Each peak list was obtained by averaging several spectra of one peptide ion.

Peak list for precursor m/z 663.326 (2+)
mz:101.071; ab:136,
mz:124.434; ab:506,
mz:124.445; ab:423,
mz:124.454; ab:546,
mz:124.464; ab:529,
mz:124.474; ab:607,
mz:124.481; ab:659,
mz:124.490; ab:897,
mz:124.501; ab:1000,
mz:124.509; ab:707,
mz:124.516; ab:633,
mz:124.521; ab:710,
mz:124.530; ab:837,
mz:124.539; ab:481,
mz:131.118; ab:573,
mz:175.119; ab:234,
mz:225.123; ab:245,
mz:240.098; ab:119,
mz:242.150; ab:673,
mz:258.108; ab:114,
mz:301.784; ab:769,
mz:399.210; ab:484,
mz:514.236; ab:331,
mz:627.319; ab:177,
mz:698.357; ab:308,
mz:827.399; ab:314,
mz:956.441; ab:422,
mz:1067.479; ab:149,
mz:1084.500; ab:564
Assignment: LQQEEAIDSHR - 99%
Mods: none
Molecular formula: C54H88N18O21
Backbone bonds with an ion: 8 of 10
From protein: Polyamine aminopropyltransferase (speE, P09158)
Location: 197-207
Order not fixed by the main ion series: L1-Q2, S9-H10
Labelled peaks:
* 242.150 = b(2)
* 1084.500 = y(9)
* 399.210 = y(3)
* 956.441 = y(8)
* 514.236 = y(4)
* 827.399 = y(7)
* 698.357 = y(6)
* 225.123 = b(2)-NH3
* 175.119 = y(1)
* 627.319 = y(5)
* 1067.479 = y(9)-NH3
* 101.071 = imm. Q

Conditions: Sample: Escherichia coli. Fragmentation | HCD.